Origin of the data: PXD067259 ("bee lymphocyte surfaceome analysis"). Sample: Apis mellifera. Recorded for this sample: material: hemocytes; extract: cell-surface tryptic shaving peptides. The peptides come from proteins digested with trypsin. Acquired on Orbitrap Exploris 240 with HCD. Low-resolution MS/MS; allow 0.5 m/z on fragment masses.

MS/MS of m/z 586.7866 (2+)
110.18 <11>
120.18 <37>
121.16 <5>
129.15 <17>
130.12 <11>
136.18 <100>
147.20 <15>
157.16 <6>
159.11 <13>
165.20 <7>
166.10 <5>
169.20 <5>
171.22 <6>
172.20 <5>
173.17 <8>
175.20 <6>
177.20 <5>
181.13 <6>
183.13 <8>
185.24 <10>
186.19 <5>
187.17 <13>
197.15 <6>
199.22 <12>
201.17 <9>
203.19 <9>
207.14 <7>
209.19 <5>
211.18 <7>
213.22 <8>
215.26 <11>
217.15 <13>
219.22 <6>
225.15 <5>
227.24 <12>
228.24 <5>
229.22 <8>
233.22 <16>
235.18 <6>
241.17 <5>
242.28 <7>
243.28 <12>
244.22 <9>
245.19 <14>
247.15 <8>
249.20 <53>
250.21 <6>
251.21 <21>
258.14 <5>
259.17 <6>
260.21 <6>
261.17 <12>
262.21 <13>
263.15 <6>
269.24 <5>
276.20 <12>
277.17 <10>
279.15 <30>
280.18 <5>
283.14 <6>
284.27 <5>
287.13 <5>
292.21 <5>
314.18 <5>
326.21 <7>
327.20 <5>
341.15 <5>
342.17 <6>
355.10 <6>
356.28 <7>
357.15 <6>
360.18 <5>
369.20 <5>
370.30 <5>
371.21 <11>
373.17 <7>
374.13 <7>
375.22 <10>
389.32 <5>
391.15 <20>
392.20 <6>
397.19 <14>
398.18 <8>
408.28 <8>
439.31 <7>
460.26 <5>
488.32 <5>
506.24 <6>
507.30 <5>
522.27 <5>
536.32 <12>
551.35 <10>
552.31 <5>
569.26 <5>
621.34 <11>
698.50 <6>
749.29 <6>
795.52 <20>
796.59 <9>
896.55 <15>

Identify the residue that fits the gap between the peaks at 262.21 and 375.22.
The gap equals 113.01 and corresponds to leucine or isoleucine (L/I), which has a residue mass of 113.08.

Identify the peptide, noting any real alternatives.
YIFQDMIDK, very high, 99%

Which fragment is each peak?
120.18 (immonium F), 129.15 (y1-H2O), 147.20 (y1), 249.20 (a2), 259.17 (b2-H2O), 262.21 (y2), 375.22 (y3), 488.32 (y4-H2O), 506.24 (y4), 621.34 (y5), 896.55 (y7)

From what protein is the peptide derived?
Coatomer subunit epsilon (LOC107965192, A0A7M7IPN1), residues 204 to 212.

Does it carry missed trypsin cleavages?
None present.

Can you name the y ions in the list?
y1, y2, y3, y4, y5 and y7.

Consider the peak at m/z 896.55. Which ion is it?
The signal at m/z 896.55 corresponds to y7, namely the last 7 residues (FQDMIDK), charge 1+.